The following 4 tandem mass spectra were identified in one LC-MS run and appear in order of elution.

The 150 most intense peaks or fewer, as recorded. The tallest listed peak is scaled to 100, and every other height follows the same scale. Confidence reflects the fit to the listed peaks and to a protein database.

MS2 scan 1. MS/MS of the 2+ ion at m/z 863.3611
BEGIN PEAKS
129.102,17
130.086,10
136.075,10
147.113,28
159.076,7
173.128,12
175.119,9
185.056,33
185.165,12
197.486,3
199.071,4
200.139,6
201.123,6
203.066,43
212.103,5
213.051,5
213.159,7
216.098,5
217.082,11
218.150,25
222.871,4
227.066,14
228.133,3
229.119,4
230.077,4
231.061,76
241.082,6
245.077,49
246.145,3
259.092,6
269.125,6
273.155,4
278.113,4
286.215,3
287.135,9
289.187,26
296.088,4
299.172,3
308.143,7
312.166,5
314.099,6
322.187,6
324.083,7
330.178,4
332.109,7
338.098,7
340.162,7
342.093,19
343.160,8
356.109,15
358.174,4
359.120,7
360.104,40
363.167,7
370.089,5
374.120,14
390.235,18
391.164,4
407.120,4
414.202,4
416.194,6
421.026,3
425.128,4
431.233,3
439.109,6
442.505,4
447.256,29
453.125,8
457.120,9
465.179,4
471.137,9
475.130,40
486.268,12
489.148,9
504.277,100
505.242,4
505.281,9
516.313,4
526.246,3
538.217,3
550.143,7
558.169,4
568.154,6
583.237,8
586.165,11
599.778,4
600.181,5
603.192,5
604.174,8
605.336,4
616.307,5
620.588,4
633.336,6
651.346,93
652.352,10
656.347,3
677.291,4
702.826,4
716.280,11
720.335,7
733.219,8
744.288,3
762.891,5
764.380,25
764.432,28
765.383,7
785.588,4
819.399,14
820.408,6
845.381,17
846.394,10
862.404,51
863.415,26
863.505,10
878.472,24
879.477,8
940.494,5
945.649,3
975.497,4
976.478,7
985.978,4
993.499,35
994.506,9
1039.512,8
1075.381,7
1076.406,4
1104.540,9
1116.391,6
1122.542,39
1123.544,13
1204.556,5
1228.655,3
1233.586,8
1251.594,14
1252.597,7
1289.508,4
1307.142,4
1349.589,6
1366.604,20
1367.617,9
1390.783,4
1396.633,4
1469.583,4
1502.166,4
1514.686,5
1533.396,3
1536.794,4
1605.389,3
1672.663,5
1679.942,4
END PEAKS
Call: DDEDEEDNLFGGTAAK
Assignment confidence: 99%
Molecular formula: C70H104N18O33
Interpreted peaks:
y1-H2O	129.102
y1-NH3	130.086
y1	147.113
internal GT	159.076
y2-H2O	200.139
y2-NH3	201.123
a2	203.066
b2-H2O	213.051
internal GGT	216.098
internal DE-CO	217.082
y2	218.150
internal DE-H2O	227.066
internal NL	228.133
internal DN	230.077
b2	231.061
internal EE-H2O	241.082
internal DE	245.077
internal EE	259.092
internal GGTA	287.135
y3	289.187
a3	332.109
b3-H2O	342.093
internal DNL	343.160
internal EDE-H2O	356.109
internal EDN	359.120
b3	360.104
internal FGGT	363.167
internal EDE	374.120
y4	390.235
y5	447.256
b4-H2O	457.120
b4	475.130
y6-H2O	486.268
internal DEDE	489.148
y6	504.277
y6 isotope	505.281
b5-H2O	586.165
b5	604.174
y7-H2O	633.336
y7	651.346
y7 isotope	652.352
b6	733.219
y8	764.432
y9	878.472
y9 isotope	879.477
y10-H2O	975.497
y10-NH3	976.478
y10	993.499
y10 isotope	994.506
y11-H2O	1104.540
y11	1122.542
y11 isotope	1123.544
y12-H2O	1233.586
y12	1251.594
y12 isotope	1252.597
y13-NH3	1349.589
y13	1366.604
y13 isotope	1367.617

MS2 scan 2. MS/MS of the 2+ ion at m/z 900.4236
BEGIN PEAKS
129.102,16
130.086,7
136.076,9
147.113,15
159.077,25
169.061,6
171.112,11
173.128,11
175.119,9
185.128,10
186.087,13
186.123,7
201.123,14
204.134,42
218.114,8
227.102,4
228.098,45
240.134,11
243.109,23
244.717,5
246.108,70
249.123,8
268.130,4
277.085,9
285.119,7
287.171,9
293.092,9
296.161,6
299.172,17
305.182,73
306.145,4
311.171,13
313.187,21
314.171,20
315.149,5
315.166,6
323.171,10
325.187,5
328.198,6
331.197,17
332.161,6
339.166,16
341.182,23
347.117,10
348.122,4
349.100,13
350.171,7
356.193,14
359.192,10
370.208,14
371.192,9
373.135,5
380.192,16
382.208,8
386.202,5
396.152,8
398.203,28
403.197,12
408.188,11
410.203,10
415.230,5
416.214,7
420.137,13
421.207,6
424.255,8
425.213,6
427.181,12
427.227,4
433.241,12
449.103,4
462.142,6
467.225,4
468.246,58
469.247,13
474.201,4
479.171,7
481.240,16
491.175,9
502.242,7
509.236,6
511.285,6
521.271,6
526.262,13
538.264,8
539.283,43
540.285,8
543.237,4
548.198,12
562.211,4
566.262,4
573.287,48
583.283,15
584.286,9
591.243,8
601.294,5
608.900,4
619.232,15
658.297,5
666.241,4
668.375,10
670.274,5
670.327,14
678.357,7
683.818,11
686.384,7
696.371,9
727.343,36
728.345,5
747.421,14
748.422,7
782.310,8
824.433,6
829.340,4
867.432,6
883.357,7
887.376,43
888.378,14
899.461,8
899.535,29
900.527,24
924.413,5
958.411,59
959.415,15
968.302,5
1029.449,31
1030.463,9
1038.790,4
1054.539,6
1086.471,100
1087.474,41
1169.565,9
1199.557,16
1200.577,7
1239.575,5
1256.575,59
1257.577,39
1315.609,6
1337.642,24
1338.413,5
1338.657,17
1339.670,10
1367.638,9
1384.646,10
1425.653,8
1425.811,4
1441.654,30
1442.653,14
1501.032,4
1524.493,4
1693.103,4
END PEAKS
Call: TGSLGQGLGAAC(cam)GMAYTGK
Assignment confidence: 99%
Molecular formula: C74H122N22O26S2
Interpreted peaks:
y1-H2O	129.102
y1-NH3	130.086
Imm-Y	136.076
y1	147.113
b2	159.077
internal LG	171.112
internal SL-CO	173.128
internal GQ	186.087
y2-H2O	186.123
internal SL	201.123
y2	204.134
a3	218.114
b3-H2O	228.098
internal GQG	243.109
b3	246.108
y3-H2O	287.171
internal LGQ	299.172
y3	305.182
internal LGAA	313.187
internal GSLG	315.166
a4	331.197
b4-H2O	341.182
internal C(cam)GM	349.100
internal LGQG	356.193
b4	359.192
internal SLGQ	386.202
b5-H2O	398.203
b5	416.214
internal AC(cam)GM	420.137
y4	468.246
y4 isotope	469.247
y5-H2O	521.271
b6-H2O	526.262
y5	539.283
y5 isotope	540.285
b7-H2O	583.283
b7-H2O isotope	584.286
b7	601.294
y6	670.327
y14-H2O++	683.818
b8-H2O	696.371
y7	727.343
y7 isotope	728.345
b10-H2O	824.433
y8	887.376
y8 isotope	888.378
y9	958.411
y9 isotope	959.415
y10	1029.449
y11	1086.471
y11 isotope	1087.474
y12	1199.557
y13	1256.575
y13 isotope	1257.577
y14	1384.646
y15	1441.654
y15 isotope	1442.653

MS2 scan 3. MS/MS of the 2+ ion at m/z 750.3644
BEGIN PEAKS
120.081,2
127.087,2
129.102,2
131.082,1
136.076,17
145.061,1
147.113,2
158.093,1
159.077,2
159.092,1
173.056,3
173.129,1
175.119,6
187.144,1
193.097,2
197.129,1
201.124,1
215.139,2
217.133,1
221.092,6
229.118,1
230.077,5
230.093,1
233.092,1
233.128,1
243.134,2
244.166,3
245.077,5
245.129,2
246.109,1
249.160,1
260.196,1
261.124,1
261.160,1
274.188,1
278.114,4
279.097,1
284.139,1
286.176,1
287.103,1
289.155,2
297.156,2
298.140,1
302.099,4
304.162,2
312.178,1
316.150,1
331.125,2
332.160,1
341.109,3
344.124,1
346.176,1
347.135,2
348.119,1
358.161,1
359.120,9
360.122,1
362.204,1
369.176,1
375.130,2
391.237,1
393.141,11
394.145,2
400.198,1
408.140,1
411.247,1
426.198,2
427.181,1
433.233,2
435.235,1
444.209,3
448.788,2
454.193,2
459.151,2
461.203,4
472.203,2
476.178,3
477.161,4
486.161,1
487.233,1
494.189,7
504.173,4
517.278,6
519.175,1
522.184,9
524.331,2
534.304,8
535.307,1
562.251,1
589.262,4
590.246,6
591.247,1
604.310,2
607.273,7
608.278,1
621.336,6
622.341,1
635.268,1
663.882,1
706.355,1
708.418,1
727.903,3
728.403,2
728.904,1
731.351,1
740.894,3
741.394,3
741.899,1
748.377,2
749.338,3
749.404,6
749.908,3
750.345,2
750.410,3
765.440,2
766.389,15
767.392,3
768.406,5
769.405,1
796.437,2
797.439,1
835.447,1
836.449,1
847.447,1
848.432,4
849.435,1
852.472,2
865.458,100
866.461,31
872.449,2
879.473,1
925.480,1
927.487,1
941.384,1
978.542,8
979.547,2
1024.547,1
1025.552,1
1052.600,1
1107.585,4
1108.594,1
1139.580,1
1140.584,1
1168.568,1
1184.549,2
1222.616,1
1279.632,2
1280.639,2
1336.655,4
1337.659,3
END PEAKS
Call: YGGDEIPFSPYRV
Assignment confidence: 99%
Molecular formula: C70H98N16O21
Interpreted peaks:
Imm-F	120.081
Imm-Y	136.076
internal GD-CO	145.061
internal GD	173.056
a2	193.097
internal EI-CO	215.139
internal PF-CO	217.133
b2	221.092
internal GGD	230.077
internal PY-CO	233.128
internal EI	243.134
internal DE	245.077
internal PF	245.129
internal PY	261.124
y2	274.188
b3	278.114
internal GDE	302.099
internal PFS	332.160
internal DEI	358.161
internal GGDE	359.120
internal GGDE isotope	360.122
b4-H2O	375.130
b4	393.141
b4 isotope	394.145
y7++	433.233
a5	494.189
b5-H2O	504.173
y4-NH3	517.278
b5	522.184
y4	534.304
y4 isotope	535.307
y5-NH3	604.310
a6	607.273
a6 isotope	608.278
y5	621.336
y5 isotope	622.341
b6	635.268
internal PFSPYR	748.377
y6	768.406
y6 isotope	769.405
y7-H2O	847.447
y7-NH3	848.432
y7-NH3 isotope	849.435
y7	865.458
y7 isotope	866.461
y8	978.542
y8 isotope	979.547
y9	1107.585
y9 isotope	1108.594
y10	1222.616
y11	1279.632
y11 isotope	1280.639
y12	1336.655
y12 isotope	1337.659

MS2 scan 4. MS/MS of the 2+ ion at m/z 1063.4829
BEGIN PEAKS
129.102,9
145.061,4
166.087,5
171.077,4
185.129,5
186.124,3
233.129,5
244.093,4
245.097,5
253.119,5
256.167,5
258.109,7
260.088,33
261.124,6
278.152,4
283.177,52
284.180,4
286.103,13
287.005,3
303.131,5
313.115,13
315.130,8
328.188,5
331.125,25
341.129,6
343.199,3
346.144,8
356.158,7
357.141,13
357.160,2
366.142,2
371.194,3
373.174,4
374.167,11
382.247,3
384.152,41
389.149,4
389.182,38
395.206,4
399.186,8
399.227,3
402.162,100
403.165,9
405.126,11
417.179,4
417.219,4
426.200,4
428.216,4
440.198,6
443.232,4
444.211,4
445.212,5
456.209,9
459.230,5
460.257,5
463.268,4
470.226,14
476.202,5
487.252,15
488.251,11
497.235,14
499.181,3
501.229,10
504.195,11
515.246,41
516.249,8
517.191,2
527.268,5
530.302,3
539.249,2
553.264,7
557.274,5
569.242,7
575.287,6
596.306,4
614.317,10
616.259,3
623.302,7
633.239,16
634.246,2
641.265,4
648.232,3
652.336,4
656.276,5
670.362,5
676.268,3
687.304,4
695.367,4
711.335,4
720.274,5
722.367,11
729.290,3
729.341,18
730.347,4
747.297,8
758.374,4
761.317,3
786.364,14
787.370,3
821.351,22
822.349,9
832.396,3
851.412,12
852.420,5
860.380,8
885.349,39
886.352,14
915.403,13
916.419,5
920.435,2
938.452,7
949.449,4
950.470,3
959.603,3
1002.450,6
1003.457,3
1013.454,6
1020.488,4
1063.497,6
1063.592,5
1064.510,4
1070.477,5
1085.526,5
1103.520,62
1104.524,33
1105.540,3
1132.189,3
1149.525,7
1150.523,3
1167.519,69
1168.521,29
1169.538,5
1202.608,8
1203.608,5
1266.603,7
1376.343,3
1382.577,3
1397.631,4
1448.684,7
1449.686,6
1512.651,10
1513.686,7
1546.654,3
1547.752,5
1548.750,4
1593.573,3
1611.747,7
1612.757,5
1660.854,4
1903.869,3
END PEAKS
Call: SGDAAIVDMVPGKPM(ox)C(cam)VESF
Assignment confidence: 99%
Molecular formula: C90H144N22O31S3
Interpreted peaks:
b2	145.061
y1	166.087
internal AI	185.129
internal GK	186.124
internal GDA	244.093
internal PM(ox)	245.097
y2	253.119
internal AAI	256.167
internal DAA	258.109
b3	260.088
internal PGK	283.177
internal PGK isotope	284.180
a4	303.131
b4-H2O	313.115
internal GDAA	315.130
internal IVD	328.188
b4	331.125
internal VDM	346.144
internal DAAI	371.194
a5	374.167
internal VPGK	382.247
b5-H2O	384.152
internal C(cam)VE	389.149
internal AIVD	399.227
b5	402.162
b5 isotope	403.165
internal PM(ox)C(cam)	405.126
internal VDMV	445.212
internal IVDM	459.230
a6	487.252
b6-H2O	497.235
internal PM(ox)C(cam)V	504.195
b6	515.246
b6 isotope	516.249
internal PGKPM(ox)	527.268
b7-H2O	596.306
b7	614.317
internal PM(ox)C(cam)VE	633.239
internal PM(ox)C(cam)VE isotope	634.246
y5	641.265
b8-H2O	711.335
internal PM(ox)C(cam)VES	720.274
b8	729.341
b8 isotope	730.347
y7-CH4SO	821.351
y7-CH4SO isotope	822.349
b9	860.380
y7	885.349
y7 isotope	886.352
y8-CH4SO	949.449
y8	1013.454
y9	1070.477
y10-CH4SO	1103.520
y10-CH4SO isotope	1104.524
y10	1167.519
y10 isotope	1168.521
y11	1266.603
y12	1397.631
y13	1512.651

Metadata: The sample was taken from Homo sapiens. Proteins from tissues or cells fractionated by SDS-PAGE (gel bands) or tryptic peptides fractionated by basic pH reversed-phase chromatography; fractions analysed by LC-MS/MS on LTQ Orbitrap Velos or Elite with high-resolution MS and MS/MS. Sample conditions: clinical group: histologically normal; time: adult; material: monocytes; extract: basic reversed-phase peptide fractionation; method: basic reversed-phase fractionation, LTQ Orbitrap Elite; fraction: 12. Fragmentation technique: HCD.